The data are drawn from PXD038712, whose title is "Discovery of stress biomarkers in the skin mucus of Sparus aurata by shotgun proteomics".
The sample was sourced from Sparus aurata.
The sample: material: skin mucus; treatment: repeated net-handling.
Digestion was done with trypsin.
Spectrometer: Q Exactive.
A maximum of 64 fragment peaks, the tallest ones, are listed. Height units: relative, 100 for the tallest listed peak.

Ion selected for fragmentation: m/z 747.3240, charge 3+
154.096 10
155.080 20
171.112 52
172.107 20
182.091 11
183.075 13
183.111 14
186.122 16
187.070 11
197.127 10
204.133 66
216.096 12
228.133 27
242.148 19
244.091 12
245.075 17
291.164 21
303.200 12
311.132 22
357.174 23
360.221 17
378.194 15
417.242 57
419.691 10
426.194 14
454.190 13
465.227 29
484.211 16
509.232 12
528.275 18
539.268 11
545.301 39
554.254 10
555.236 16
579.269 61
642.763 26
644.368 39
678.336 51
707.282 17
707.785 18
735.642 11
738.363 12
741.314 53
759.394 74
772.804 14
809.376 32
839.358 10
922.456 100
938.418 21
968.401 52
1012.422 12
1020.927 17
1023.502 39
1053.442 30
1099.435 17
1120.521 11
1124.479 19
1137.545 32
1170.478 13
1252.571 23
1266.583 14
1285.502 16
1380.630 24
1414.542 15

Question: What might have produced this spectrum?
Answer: QAQQERDEMADEMVNSSSGK
Chance of being right: 99%
Lower-ranked matches: nothing close

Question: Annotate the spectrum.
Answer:
  172.107 a2
  182.091 b2-H2O
  183.075 b2-NH3
  186.122 y2-H2O
  187.070 AD internal
  204.133 y2
  245.075 DE internal
  291.164 y3
  311.132 b3-NH3
  378.194 y4
  419.691 b7-H2O++
  465.227 y5
  484.211 b8-H2O++
  579.269 y6
  642.763 b11-H2O++
  678.336 y7
  707.282 b12-H2O++
  707.785 b12-H2O++ 13C
  741.314 parent-H2O+++
  772.804 b13-H2O++
  809.376 y8
  839.358 b7-NH3
  938.418 y9
  968.401 b8-NH3
  1012.422 y18-NH3++
  1020.927 y18++
  1053.442 y10
  1099.435 b9-NH3
  1124.479 y11
  1170.478 b10-NH3
  1285.502 b11-NH3
  1414.542 b12-NH3
Probable co-eluting peptide: IGADNTYDVQGGVGK, charge 2, m/z 747.36; its peaks: b2 171.112, b3 242.148, y3 303.200, b4 357.174, y4 360.221, y5 417.242, y6 545.301, y7 644.368, y8 759.394, y9 922.456, y10 1023.502, y11 1137.545, y12 1252.571, y14 1380.630